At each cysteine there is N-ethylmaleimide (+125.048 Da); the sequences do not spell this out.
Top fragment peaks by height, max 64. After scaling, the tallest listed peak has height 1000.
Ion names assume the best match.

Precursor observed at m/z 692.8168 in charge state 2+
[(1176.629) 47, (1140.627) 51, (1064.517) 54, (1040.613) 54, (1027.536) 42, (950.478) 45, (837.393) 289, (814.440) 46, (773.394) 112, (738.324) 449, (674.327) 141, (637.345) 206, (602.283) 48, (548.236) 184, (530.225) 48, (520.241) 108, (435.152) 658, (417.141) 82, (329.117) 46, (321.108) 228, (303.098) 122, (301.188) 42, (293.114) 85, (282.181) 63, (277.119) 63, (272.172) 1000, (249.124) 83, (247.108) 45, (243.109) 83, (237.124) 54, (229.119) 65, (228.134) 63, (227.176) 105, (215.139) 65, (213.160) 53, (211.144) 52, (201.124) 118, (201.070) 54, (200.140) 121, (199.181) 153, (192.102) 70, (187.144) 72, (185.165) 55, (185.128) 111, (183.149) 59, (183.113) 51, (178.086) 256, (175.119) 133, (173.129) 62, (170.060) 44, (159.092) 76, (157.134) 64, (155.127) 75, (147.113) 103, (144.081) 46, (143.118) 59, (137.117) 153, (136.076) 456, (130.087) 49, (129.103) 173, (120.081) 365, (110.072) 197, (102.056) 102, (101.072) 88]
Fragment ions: 175.119 -> y1 | 272.172 -> y2 | 738.324 -> y6 | 837.393 -> y7 | 950.478 -> y8 | 1064.517 -> y9 | 321.108 -> b2 | 435.152 -> b3 | 548.236 -> b4 | 674.327 -> y6-64 | 773.394 -> y7-64 | 303.098 -> b2-18 | 417.141 -> b3-18 | 530.225 -> b4-18 | 178.086 -> a1 | 293.114 -> a2 | 520.241 -> a4 | 185.165 -> int. LV-28 | 200.140 -> int. NL-28 | 213.160 -> int. LV | 228.134 -> int. NL | 120.081 -> F immonium | 136.076 -> Y immonium
Putative IDs:
  [+42.0106]-YDNLVGM[+15.9949]FDPR	0.80
Precursor neutral mass: 1383.619 Da

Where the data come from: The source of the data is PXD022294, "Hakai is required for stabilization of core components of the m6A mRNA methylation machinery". Sample source (organism): Drosophila melanogaster. Experimental condition: strain: S2R+; material: cells; silac mix: Hakai knockdown (heavy) vs lacZ control knockdown (light), forward. The digestion used trypsin. Acquisition details: instrument Q Exactive Plus, fragmentation HCD.